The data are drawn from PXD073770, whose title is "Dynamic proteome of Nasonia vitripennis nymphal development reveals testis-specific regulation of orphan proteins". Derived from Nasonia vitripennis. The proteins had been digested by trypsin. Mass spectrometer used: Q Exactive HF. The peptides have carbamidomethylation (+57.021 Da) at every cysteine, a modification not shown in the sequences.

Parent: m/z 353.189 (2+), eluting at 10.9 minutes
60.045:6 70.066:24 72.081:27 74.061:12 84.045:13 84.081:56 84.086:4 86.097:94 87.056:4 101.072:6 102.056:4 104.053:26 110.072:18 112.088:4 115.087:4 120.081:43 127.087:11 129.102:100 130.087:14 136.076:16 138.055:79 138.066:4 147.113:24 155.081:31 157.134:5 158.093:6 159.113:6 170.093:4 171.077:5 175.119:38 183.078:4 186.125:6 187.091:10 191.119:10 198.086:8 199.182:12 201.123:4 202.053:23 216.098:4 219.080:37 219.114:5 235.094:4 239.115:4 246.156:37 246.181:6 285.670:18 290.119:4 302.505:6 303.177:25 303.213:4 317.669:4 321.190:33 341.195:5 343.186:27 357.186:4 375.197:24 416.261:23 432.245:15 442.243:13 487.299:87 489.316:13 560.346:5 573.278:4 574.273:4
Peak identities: y1 at 175.119; y2 at 246.156; y3 at 303.177; y4 at 416.261; y5 at 487.299; y6++ at 317.669; b2 at 219.080; b3 at 290.119; y1-NH3 at 158.093; y6-CH4SO++ at 285.670; b2-CH4SO at 155.081; precursor-CH4SO++ at 321.190; Imm-L/I at 86.097; Imm-M at 104.053; Imm-R-NH3 at 112.088
Peptide: AM(ox)AIGAR
Confidence: firm
Formula: C28H52N10O9S
Monoisotopic mass: 704.3639 Da
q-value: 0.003
Protein: Proteasome subunit alpha type (100118637, A0A7M7GCB5)
Residues: 158-164
Neutral mass: 704.363 Da
Order taken from the database: none